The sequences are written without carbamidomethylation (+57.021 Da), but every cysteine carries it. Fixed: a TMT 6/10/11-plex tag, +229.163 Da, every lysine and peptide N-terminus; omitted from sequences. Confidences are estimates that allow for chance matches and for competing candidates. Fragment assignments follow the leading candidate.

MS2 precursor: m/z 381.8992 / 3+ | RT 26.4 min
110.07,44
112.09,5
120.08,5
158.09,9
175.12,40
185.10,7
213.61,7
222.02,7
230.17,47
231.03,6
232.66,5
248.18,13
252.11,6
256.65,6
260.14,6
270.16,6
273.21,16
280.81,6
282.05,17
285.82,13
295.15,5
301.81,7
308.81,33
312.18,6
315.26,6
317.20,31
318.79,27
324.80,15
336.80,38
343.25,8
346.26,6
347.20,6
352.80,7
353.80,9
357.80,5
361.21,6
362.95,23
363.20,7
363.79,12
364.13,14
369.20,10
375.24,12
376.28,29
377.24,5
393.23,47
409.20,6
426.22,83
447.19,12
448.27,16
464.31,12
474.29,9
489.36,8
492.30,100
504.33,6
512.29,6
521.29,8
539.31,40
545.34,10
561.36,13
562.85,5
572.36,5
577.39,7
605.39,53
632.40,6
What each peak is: 175.12 y(1)+ | 312.18 y(2)+ | 369.20 y(3)+ | 185.10 y(3)++ | 426.22 y(4)+ | 213.61 y(4)++ | 539.31 y(5)+ | 270.16 y(5)++ | 393.23 b(1)+ | 492.30 b(2)+ | 605.39 b(3)+ | 158.09 y(1)-NH3+ | 295.15 y(2)-NH3+ | 409.20 y(4)-NH3+ | 474.29 b(2)-H2O+ | 464.31 a(2)+ | 577.39 a(3)+ | 252.11 internal-GGH | 110.07 imm(H) | 112.09 imm(R-NH3) | 230.17 cleaved tag
Leading candidate: YVILGGHR
Est. probability: 99%
Elemental formula: C50[13C]4H87N14[15N]O12 | Calculated monoisotopic mass: 1142.6763 Da | Precursor error: -0.5 ppm | Matched intensity: 52% | Order not fixed by the main ion series: none

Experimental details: Species sampled: Mus musculus. Sample details: material: brain; tmt mix: wobbler and wild type; fraction: 5. Digest: trypsin. Acquisition was done on Q Exactive.